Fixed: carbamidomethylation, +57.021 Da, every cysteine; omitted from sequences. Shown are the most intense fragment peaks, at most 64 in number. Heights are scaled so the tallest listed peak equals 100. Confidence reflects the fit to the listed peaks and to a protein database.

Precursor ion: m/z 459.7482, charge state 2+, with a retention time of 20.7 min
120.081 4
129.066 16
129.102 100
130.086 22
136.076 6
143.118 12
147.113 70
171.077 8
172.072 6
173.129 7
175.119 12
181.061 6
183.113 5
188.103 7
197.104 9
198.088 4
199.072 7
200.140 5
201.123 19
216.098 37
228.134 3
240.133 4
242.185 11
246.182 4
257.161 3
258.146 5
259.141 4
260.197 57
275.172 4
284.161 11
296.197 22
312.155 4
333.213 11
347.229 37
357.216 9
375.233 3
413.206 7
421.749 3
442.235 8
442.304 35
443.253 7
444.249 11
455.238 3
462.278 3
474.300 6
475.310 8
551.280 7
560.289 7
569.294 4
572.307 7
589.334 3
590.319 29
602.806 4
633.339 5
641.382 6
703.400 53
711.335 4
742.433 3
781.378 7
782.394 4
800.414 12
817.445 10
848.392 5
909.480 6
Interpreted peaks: 129.10 = y1-H2O, 130.09 = y1-NH3, 147.11 = y1, 188.10 = a2, 198.09 = b2-H2O, 199.07 = b2-NH3, 216.10 = b2, 246.18 = y2, 312.16 = b3-NH3, 333.21 = y3, 444.25 = y4-NH3, 572.31 = y5-H2O, 590.32 = y5, 703.40 = y6, 800.41 = y7-NH3, 817.45 = y7
Possible sequences:
* TNLEQSVK	firm
Mods: none
Elemental formula: C38H67N11O15
Precursor mass error: +0.0 ppm
From protein: Apolipoprotein A-IV (LOC127366627, A0A8C4DA12)
Organism: Dicentrarchus labrax
Stretches of unproven order: E4-Q5

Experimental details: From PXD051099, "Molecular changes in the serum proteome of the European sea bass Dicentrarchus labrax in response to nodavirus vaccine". This one is from Dicentrarchus labrax. Conditions of this sample: material: blood serum. The digestion used trypsin. What were the spectra measured on? Orbitrap Exploris 480.